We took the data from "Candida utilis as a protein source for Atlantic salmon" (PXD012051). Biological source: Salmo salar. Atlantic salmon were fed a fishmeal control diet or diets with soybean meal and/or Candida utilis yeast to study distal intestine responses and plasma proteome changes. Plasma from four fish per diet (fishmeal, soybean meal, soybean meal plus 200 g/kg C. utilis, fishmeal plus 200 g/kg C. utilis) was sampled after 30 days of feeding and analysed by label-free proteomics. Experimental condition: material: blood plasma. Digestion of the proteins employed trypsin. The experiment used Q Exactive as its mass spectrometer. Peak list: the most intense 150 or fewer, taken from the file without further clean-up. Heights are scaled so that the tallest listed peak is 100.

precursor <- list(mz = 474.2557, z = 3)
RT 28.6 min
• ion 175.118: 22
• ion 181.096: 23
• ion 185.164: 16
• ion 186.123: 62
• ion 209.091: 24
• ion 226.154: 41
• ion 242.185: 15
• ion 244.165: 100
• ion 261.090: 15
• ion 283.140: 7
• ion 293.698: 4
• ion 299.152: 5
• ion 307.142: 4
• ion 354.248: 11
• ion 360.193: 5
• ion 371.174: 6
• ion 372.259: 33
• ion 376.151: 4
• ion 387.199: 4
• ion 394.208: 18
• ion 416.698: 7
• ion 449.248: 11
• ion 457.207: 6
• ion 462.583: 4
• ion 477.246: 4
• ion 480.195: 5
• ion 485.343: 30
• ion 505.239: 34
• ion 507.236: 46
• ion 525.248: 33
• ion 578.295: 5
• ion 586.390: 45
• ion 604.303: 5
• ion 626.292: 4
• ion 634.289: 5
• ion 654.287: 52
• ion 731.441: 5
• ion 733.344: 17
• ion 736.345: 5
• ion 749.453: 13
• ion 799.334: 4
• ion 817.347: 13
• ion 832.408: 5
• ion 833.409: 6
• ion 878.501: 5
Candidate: EPGKMEYTLKPK
Chance of being right: 99%
Theoretical neutral mass: 1419.7432 Da
Intensity explained: 66%
Cleavages seen: 6 of 11
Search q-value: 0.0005
Precursor neutral mass: 1419.745 Da
Order taken from the database: E1-M5, P11-K12
Peak identities: [(244.165, "y2"), (372.259, "y3"), (485.343, "y4"), (586.390, "y5"), (293.698, "y5^2"), (749.453, "y6"), (878.501, "y7"), (525.248, "b9^2"), (226.154, "y2-H2O"), (354.248, "y3-H2O"), (731.441, "y6-H2O"), (209.091, "b2-H2O"), (394.208, "b4-H2O"), (654.287, "b6-H2O"), (817.347, "b7-H2O"), (186.123, "int(GK)"), (242.185, "int(LK)"), (261.090, "int(ME)")]